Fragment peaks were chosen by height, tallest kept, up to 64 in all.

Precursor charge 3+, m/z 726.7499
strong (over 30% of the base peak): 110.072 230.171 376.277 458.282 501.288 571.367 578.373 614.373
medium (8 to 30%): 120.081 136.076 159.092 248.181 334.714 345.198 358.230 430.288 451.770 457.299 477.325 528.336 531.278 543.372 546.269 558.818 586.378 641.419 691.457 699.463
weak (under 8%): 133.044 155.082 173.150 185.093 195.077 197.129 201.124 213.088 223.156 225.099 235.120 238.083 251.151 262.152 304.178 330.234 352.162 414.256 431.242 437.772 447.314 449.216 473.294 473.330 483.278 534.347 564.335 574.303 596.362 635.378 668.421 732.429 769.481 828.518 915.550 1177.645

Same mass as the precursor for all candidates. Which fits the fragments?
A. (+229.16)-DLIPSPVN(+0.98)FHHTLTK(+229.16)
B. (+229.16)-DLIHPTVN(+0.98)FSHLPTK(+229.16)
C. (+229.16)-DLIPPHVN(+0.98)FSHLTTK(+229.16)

C, namely (+229.16)-DLIPPHVN(+0.98)FSHLTTK(+229.16).

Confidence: almost certain
Annotation: 110.072 -> imm(H); 120.081 -> imm(F); 223.156 -> int HL-CO; 225.099 -> int SH; 230.171 -> intact tag; 235.120 -> int PH; 251.151 -> int HL; 345.198 -> b1; 352.162 -> int HVN(+0.98); 376.277 -> y1; 430.288 -> a2; 431.242 -> int PPHV; 449.216 -> int PHVN(+0.98); 451.770 -> b6 2+; 458.282 -> b2; 477.325 -> y2; 543.372 -> a3; 546.269 -> int PPHVN(+0.98); 558.818 -> b8 2+; 571.367 -> b3; 578.373 -> y3; 668.421 -> b4; 691.457 -> y4; 828.518 -> y5; 915.550 -> y6; 1177.645 -> y8